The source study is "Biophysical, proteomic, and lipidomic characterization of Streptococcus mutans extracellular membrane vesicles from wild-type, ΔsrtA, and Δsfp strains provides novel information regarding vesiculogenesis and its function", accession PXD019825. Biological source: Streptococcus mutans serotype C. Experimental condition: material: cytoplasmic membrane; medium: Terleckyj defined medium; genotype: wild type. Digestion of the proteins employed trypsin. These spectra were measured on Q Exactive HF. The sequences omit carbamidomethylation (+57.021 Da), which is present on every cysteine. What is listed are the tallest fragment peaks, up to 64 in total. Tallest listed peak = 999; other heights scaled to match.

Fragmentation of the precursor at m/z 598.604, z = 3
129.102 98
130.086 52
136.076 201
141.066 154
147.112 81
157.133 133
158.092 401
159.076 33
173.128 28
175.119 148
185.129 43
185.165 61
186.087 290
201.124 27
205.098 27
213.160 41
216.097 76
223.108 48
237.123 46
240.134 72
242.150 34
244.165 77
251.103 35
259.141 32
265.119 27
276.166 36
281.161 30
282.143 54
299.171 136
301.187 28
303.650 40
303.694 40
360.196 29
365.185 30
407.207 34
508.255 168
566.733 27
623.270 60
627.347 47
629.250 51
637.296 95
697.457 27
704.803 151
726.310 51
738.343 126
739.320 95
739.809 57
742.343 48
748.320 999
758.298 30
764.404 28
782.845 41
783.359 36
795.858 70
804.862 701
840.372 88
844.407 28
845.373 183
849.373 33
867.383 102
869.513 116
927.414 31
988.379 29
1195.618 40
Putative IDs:
#1 NAISYLQDETETMTR with a sodium ion in place of a proton (+21.982 Da) (unlocalised), good, 90%
Source protein: Aldehyde-alcohol dehydrogenase (adhE, A0AAX1K2M4)
Organism: Streptococcus mutans
Precursor neutral mass: 1792.790 Da
Ions assigned: immonium Y 136.076 | internal AI-CO 157.133 | a2 158.092 | internal IS-CO 173.128 | y1 175.119 | internal AI 185.129 | b2 186.087 | internal IS 201.124 | internal SY-CO 223.108 | internal LQ 242.150 | internal SY 251.103 | y2-NH3 259.141 | y2 276.166 | b3-H2O 281.161 | b3-NH3 282.143 | b3 299.171 | y3 407.207 | y4 508.255 | y9^2 566.733 | y10^2 623.270 | y5 637.296 | y11^2 704.803 | y6 738.343 | y12-H2O^2 739.320 | y12-NH3^2 739.809 | y12^2 748.320 | y13-H2O^2 795.858 | y13^2 804.862 | y14^2 840.372 | y7-H2O 849.373 | y7 867.383 | b8 927.414